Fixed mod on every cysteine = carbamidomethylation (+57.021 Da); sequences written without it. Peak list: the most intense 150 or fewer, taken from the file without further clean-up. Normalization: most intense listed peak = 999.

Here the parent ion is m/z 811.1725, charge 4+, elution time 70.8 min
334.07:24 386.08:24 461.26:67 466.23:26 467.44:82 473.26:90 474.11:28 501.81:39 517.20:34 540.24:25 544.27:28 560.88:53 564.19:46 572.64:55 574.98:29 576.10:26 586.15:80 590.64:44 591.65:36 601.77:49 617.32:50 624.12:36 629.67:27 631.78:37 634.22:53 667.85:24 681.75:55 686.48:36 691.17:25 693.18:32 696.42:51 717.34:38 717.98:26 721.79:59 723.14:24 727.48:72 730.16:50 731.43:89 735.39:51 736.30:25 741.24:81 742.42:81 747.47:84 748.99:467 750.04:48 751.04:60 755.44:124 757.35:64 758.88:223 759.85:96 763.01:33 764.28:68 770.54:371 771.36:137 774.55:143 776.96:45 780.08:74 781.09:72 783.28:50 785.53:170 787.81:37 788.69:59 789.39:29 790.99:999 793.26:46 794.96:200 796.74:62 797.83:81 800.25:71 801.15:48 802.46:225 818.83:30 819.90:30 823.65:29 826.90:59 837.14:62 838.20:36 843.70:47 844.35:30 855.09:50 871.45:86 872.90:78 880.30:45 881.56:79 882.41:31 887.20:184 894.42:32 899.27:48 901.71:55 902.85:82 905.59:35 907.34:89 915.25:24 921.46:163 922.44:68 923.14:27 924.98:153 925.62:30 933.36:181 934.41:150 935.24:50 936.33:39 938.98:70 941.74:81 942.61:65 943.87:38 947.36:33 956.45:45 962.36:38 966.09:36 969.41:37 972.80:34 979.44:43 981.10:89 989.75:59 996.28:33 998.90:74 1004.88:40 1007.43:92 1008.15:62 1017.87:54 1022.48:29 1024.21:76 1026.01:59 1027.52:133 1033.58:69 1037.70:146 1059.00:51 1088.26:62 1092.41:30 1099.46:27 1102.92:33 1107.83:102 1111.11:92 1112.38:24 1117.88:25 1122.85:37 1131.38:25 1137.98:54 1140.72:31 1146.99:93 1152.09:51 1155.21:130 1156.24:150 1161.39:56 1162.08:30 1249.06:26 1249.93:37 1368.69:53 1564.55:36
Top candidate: not identified
Neutral mass: 3240.661 Da

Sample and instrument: Enzyme used for proteolysis: trypsin. Fragmented using CID. Expect fragment mass errors of up to 0.5 m/z.